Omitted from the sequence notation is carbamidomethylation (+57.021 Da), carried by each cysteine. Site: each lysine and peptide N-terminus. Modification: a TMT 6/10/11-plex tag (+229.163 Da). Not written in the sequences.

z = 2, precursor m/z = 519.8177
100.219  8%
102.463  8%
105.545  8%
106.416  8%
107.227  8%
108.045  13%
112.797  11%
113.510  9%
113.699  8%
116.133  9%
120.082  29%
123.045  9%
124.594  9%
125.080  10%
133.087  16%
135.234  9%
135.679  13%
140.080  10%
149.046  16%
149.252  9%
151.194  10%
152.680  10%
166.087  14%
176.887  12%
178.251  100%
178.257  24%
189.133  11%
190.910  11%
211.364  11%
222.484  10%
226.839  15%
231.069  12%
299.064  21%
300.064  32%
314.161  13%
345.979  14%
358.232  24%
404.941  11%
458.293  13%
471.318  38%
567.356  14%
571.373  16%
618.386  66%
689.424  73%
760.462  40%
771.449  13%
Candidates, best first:
1. QLFAAIF - firm, 98%
Monoisotopic mass: 1037.6113 Da | Mass error: +9.2 ppm | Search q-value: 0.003 | From protein: 4Fe-4S ferredoxin iron-sulfur binding domain protein (Dhaf_0881, B8FX58) | Cleavage: one end was not made by the enzyme
What each peak is:
120.082	immonium F
166.087	y1
358.232	b1
471.318	b2
618.386	b3
689.424	b4
760.462	b5

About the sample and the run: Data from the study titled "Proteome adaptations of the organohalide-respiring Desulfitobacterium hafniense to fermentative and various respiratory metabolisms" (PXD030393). Material from Desulfitobacterium hafniense DCB-2 was analysed. The peptides come from proteins digested with trypsin. Acquired on Orbitrap Fusion Lumos with HCD.